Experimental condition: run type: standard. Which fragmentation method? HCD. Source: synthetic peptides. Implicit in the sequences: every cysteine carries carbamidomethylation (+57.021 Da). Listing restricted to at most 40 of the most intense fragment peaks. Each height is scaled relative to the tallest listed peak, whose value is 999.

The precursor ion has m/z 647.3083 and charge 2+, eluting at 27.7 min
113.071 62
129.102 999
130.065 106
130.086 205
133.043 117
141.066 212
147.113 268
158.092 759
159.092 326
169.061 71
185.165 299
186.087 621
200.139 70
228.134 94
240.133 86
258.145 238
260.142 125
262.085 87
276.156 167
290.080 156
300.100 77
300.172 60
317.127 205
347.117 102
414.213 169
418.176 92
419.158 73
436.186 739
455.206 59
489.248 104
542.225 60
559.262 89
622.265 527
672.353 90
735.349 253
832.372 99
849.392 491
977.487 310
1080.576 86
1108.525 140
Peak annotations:
mz,ion
147.11,y_1+
276.16,y_2+
436.19,y_3+
622.27,y_4+
735.35,y_5+
849.39,y_6+
977.49,y_7+
489.25,y_7++
1108.53,y_8+
186.09,b_2+
317.13,b_3+
559.26,b_5+
672.35,b_6+
129.10,y_1-H2O+
130.09,y_1-NH3+
258.15,y_2-H2O+
418.18,y_3-H2O+
419.16,y_3-NH3+
832.37,y_6-NH3+
169.06,b_2-NH3+
300.10,b_3-NH3+
158.09,a_2+
200.14,int(NL-CO)
228.13,int(NL)
260.14,int(MK)
262.09,int(CE-CO)
290.08,int(CE)
300.17,int(LW)
347.12,int(WC)
414.21,int(NLW)
133.04,imm C(cam)
159.09,imm W
Proposed peptide: NAMKNLWCEK
Probability correct: 99%
Modifications: only the fixed ones
Molecular formula: C55H88N16O16S2
Calculated monoisotopic mass: 1292.6006 Da
Precursor mass error: +1.1 ppm
Neutral mass: 1292.602 Da
Residues the ladder does not order: N1-A2